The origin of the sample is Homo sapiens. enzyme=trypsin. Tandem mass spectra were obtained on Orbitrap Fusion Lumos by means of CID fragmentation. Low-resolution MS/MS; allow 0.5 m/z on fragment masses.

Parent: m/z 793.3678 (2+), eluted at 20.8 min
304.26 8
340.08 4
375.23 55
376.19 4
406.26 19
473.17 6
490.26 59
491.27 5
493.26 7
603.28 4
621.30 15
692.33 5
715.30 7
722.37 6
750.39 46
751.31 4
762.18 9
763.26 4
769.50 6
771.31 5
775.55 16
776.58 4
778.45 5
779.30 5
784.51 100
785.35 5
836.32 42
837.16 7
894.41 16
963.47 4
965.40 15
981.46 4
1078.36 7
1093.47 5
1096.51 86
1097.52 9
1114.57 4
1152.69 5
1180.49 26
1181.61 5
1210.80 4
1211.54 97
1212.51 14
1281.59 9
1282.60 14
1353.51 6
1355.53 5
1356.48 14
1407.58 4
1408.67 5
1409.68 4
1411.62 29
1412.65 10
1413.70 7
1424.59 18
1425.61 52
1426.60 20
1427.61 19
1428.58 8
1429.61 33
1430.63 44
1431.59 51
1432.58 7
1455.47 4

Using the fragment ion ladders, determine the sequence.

For precursor m/z 793.3678 and charge 2+: neutral mass 1584.721 Da.

y ions, from the C-terminus, starting at water plus a proton (19.018):
y2 304.26: +285.24 = a mass that would fit E + R, or V + W
y3 375.23: +70.97 = A
y4 490.26: +115.03 = D
y6 692.33: +202.07 = a mass that would fit A + M, or D + S, or T + T
y8 836.32: +143.99 = a mass that would fit G + S
y9 965.40: +129.08 = E
y10 1093.47: +128.07 = Q
y11 1180.49: +87.02 = S
From the final y ion to the whole peptide (MH+): 405.24 = T with the terminal +304.21

b fragments, read from the N-terminus, starting with one proton (1.007):
b1 406.26: +405.25 = T with the terminal +304.21
b2 493.26: +87.00 = S
b3 621.30: +128.04 = Q
b4 750.39: +129.09 = E
b6 894.41: +144.02 = a mass that would fit G + S
b7 981.46: +87.05 = S
b8 1096.51: +115.05 = D
b9 1211.54: +115.03 = D
b10 1282.60: +71.06 = A
b11 1411.62: +129.02 = E
End of the b ladder to MH+ - H2O: 156.10 = R

The steps fix [+304.2071]-TSQE[144.02 Da]SDDAER, where a mass stands for residues that they leave open.

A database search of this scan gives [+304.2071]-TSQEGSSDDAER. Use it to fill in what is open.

GS weighs 144.053, for the gap of 144.02.
Whole peptide: calculated 1584.719 Da, measured 1584.721.

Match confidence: high
Peak assignments: [(304.26, "y2"), (375.23, "y3"), (376.19, "y3 M+1"), (406.26, "b1"), (473.17, "y4-NH3"), (490.26, "y4"), (491.27, "y4 M+1"), (493.26, "b2"), (603.28, "b3-H2O"), (621.30, "b3"), (692.33, "y6"), (722.37, "a4"), (750.39, "b4"), (751.31, "b4 M+1"), (784.51, "parent-H2O++"), (836.32, "y8"), (837.16, "y8 M+1"), (894.41, "b6"), (963.47, "b7-H2O"), (965.40, "y9"), (981.46, "b7"), (1093.47, "y10"), (1096.51, "b8"), (1097.52, "b8 M+1"), (1180.49, "y11"), (1181.61, "y11 M+1"), (1211.54, "b9"), (1212.51, "b9 M+1"), (1282.60, "b10"), (1411.62, "b11"), (1412.65, "b11 M+1")]